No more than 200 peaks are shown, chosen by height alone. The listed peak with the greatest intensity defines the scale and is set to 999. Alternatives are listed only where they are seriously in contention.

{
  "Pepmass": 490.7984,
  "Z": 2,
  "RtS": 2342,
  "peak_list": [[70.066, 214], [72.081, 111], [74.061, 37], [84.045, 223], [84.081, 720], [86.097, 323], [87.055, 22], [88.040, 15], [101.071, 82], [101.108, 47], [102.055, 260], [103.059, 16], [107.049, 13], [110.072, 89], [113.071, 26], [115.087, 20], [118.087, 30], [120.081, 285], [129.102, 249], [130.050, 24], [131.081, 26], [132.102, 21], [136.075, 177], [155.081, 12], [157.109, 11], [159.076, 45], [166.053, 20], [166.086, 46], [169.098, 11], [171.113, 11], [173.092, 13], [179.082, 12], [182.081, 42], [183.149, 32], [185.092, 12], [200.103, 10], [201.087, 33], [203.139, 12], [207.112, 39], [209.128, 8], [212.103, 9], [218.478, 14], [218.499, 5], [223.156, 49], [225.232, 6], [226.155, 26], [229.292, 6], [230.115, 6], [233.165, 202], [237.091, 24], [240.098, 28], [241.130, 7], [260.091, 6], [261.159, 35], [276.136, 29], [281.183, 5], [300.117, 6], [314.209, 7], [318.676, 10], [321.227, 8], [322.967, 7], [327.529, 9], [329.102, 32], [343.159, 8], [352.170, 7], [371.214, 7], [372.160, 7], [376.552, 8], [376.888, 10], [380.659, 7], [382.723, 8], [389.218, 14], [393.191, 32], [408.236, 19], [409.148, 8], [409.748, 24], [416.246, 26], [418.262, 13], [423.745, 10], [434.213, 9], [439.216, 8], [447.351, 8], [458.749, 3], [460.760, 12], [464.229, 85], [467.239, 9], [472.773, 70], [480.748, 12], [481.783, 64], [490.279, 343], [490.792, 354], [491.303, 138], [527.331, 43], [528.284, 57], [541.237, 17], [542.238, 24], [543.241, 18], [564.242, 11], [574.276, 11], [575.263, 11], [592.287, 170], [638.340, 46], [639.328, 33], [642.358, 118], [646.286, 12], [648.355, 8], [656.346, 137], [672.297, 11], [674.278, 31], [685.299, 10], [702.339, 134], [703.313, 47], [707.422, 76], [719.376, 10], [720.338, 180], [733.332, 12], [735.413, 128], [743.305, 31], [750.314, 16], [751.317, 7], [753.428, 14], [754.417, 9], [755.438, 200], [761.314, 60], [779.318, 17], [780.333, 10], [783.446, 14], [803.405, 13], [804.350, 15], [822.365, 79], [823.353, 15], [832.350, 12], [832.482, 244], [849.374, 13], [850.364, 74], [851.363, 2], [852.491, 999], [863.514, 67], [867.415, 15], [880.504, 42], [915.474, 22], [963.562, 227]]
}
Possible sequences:
#1 KPIDRGPVV | near certain, 99%
Modifications: none | Molecular formula: C44H77N13O12 | Mass error: +0.8 ppm | Explained intensity: 33% | Bond coverage: 7 of 8 | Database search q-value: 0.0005 | Organism: Homo sapiens
Peak assignments: immonium P 70.066; immonium V 72.081; immonium K-NH3 84.081; immonium L/I 86.097; immonium D 88.040; a1+ 101.108; y1+ 118.087; b2-NH3+ 209.128; b2+ 226.155; y3+ 314.209; b3-H2O+ 321.227; b7++ 382.723; b8-NH3++ 423.745; y5+ 527.331; y6+ 642.358; y7+ 755.438; y8+ 852.491; b8+ 863.514

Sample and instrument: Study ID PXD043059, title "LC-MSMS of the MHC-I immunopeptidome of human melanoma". The origin of the sample is Homo sapiens. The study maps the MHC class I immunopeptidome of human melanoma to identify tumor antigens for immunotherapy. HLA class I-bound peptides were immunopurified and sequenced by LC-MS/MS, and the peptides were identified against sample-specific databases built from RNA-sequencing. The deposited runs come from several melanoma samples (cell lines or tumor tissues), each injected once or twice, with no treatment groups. Sample conditions: extract: MHC class I immunoprecipitated peptides. These peptides were analyzed without prior protease digestion. Acquisition was done on orbitrap.